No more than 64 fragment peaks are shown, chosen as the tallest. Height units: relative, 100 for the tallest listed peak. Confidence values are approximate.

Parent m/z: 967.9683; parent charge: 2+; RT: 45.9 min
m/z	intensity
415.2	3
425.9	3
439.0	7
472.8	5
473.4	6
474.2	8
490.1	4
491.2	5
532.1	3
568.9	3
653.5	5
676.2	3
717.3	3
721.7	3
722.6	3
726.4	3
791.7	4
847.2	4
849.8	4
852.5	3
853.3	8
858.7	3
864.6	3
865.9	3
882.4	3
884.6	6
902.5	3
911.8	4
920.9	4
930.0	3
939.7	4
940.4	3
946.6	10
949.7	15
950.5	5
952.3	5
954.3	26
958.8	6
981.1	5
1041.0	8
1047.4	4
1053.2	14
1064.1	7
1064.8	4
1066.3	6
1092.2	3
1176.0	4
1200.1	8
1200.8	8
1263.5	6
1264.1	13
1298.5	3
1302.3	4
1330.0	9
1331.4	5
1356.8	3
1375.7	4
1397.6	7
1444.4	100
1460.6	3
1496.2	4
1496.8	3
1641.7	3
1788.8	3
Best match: MSNGTPFFVTSLDVYEK (99%)
Mods: none
Calculated monoisotopic mass: 1933.9132 Da
Intensity explained: 45%
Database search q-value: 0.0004
Protein match: Glycosyl transferase family 1 (C8U37_10243, A0A2T5IQ76)
Location: 114-130
Taxon: Trichococcus patagoniensis
Measured neutral mass: 1933.922 Da
Matched peaks:
- 439.0: y3+
- 853.3: y7+
- 954.3: y8+
- 1053.2: y9+
- 1444.4: y12+
- 902.5: y16++
- 491.2: b5+
- 882.4: b8+
- 1397.6: b13+
- 1788.8: b16+
- 474.2: b5-NH3+
- 717.3: b7-H2O+
- 1641.7: b15-H2O+
- 958.8: p-H2O++

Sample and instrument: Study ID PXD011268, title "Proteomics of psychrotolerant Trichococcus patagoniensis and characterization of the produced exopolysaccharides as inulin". The sample derives from Trichococcus patagoniensis. Sample details: strain: DSM 18806T; material: cells; treatment: growth at 30 °C; extract: French press lysate, in-gel tryptic digest; fraction: gel slice c. The sample was digested using trypsin. Instrument: LTQ Orbitrap (fragmentation by CID). Fragment masses are of low resolution, good to about 0.5 m/z.